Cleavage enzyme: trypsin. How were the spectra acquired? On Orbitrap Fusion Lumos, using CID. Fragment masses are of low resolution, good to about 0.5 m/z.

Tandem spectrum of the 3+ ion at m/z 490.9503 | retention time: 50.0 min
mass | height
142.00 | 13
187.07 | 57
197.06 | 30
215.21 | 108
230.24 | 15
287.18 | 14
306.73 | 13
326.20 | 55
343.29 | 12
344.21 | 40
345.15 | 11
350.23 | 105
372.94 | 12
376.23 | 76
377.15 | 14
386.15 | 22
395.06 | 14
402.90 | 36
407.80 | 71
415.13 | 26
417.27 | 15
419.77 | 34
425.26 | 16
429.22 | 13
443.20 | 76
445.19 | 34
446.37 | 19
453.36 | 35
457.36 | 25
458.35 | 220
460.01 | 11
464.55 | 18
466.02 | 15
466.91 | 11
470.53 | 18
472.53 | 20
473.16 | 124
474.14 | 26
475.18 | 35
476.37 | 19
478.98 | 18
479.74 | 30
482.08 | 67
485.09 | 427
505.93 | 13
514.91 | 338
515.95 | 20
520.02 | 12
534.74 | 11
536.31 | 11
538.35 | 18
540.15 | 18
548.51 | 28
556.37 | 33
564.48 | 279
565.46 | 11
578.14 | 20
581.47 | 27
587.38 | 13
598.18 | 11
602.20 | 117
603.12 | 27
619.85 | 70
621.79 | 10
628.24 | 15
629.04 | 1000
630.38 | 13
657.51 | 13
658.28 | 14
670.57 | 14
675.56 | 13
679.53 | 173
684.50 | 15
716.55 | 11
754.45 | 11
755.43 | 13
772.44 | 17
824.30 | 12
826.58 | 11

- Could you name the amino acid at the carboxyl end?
  Lysine, i.e. K.

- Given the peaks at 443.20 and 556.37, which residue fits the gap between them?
  The separation is 113.17, consistent with leucine or isoleucine (L/I) at residue mass 113.08.

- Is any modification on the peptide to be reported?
  Yes, this peptide carries a TMT 6/10/11-plex tag on K11.

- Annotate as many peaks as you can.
  a2 187.07, b2-H2O 197.06, b2 215.21, b3-H2O 326.20, b3 344.21, y4 2+ 350.23, y1 376.23, y1 iso1 377.15, y5 2+ 407.80, b4 443.20, y2-H2O 457.36, y6 2+ or y2-NH3 458.35, precursor-H2O 3+ 485.09, y7 2+ 514.91, b10 2+ 548.51, b5 556.37, y8 2+ 564.48, y9-H2O 2+ 619.85, y9 2+ 629.04, y10 2+ 679.53

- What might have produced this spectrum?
  LTEVLTDSHVK(tmt) (prob. 99%)

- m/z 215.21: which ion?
  What appears at m/z 215.21 is b2, namely the first 2 residues (LT), charge 1+.